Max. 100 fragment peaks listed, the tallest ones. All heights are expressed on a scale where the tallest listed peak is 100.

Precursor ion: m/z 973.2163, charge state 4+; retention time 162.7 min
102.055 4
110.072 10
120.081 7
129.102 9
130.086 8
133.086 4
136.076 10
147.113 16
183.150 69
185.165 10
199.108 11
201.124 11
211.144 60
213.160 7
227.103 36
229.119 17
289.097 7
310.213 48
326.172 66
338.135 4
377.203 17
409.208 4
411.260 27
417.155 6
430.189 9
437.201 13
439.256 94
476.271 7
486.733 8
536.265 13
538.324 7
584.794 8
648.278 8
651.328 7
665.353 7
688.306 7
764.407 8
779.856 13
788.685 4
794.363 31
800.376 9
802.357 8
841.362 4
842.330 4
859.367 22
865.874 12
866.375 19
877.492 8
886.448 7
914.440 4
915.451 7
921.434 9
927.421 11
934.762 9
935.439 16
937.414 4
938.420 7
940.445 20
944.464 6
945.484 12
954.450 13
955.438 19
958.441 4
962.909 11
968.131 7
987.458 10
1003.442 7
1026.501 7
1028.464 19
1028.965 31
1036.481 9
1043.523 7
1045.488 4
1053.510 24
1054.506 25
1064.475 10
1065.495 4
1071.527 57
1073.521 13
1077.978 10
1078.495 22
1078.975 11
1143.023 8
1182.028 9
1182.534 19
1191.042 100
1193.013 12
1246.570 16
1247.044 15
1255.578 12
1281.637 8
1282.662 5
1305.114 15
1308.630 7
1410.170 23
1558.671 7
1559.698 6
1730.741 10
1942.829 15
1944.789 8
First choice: ASIC[+57.0215]QQNGLVPIVEPEVIPDGDHDLEHC[+57.0215]QYVTEK, 0.99
Elemental formula: C167H261N45O58S2
Theoretical neutral mass: 3888.8299 Da
Matched intensity: 76%
Protein: Fructose-bisphosphate aldolase B (ALDOB, P05062)
Neutral mass: 3888.836 Da
Order not shown by the fragments: A1-Q6, L9-V10, P11-I12, P15-E16, P19-D20, G21-D22, H23-E26, C28-Y30, T32-E33
Peak identities: y1 = 147.11; y3 = 377.20; y4 = 476.27; y7 = 927.42; y8 = 1064.48; y12 = 1558.67; y12++ = 779.86; y14 = 1730.74; y14++ = 865.87; y16 = 1942.83; y16+++ = 648.28; y17++ = 1028.46; y18++ = 1077.98; y20++ = 1191.04; y20+++ = 794.36; y21++ = 1255.58; y22++ = 1305.11; y24++ = 1410.17; y24+++ = 940.45; b6 = 688.31; b7 = 802.36; b8 = 859.37; b10 = 1071.53; b12 = 1281.64; y1-H2O = 129.10; y1-NH3 = 130.09; y16-H2O++ = 962.91; y20-H2O++ = 1182.03; y20-NH3++ = 1182.53; y21-H2O++ = 1246.57; y21-NH3++ = 1247.04; b8-H2O = 841.36; b8-NH3 = 842.33; b9-H2O = 954.45; b9-NH3 = 955.44; b10-H2O = 1053.51; b10-NH3 = 1054.51; int PI-CO = 183.15; int LV-CO = 185.17; int EP-CO = 199.11; int SI = 201.12; int PI = 211.14; int LV = 213.16; int EP = 227.10; int VE = 229.12; int C[+57.0215]Q = 289.10; int LVP = 310.21; int VEP = 326.17; int C[+57.0215]QQ = 417.16; int PIVE = 439.26; int PIVEPE = 665.35; imm(E) = 102.06; imm(H) = 110.07; imm(Y) = 136.08; y14++ M+1 = 866.38; y17++ M+1 = 1028.97

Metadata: Biological source: Homo sapiens. Experimental condition: method: Q Exactive, LC-MS/MS. Fragmentation type: HCD.